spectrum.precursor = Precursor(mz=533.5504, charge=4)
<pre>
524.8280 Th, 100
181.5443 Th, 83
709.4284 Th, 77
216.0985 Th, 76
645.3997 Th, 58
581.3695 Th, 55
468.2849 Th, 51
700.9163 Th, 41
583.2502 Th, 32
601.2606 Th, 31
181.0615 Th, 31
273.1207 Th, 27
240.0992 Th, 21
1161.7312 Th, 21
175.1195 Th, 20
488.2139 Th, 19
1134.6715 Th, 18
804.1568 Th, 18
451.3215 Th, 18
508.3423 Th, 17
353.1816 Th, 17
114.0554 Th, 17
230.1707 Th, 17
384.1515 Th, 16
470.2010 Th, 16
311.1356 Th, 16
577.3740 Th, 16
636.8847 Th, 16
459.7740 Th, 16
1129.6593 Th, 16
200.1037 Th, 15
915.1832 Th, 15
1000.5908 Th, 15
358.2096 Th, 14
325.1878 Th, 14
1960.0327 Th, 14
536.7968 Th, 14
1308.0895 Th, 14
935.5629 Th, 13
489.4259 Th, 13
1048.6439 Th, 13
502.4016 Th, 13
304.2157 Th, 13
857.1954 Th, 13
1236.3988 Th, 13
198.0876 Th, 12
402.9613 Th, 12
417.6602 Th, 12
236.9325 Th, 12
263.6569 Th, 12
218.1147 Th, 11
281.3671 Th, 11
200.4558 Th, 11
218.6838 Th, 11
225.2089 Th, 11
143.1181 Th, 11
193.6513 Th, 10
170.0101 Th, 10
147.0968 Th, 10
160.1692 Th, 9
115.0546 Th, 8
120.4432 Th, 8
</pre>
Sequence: (ac)-ASQSQGIQQLLQAEK(tmtpro)R 99%
Modified residues: acetylation on the N-terminus and a TMTpro tag on K15 | Theoretical neutral mass: 2130.1718 Da | Intensity explained: 53% | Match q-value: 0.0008 | Protein: V-type proton ATPase subunit G 1 (Atp6v1g1, Q9CR51) | Order taken from the database: S2-G6, Q12-E14
Fragment assignments: y1 at 175.1195, y2 2+ at 304.2157, y5 at 935.5629, y5 2+ at 468.2849, y6 at 1048.6439, y6 2+ at 524.8280, y7 at 1161.7312, y7 2+ at 581.3695, y8 2+ at 645.3997, y9 2+ at 709.4284, b1 at 114.0554, b6 at 601.2606, y5-NH3 2+ at 459.7740, y8-NH3 2+ at 636.8847, y9-NH3 2+ at 700.9163, b3-H2O at 311.1356, b6-H2O at 583.2502, int. SQ-H2O at 198.0876, int. QA at 200.1037, int. SQ at 216.0985, int. SQG at 273.1207

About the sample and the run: Organism(s): Mus musculus. Sample details: strain: Ts65Dn x B6C3F1 offspring; material: cerebral cortex synaptic fraction; extract: Triton-insoluble synaptic fraction. Digest: trypsin. Instrument for these spectra: Orbitrap Fusion.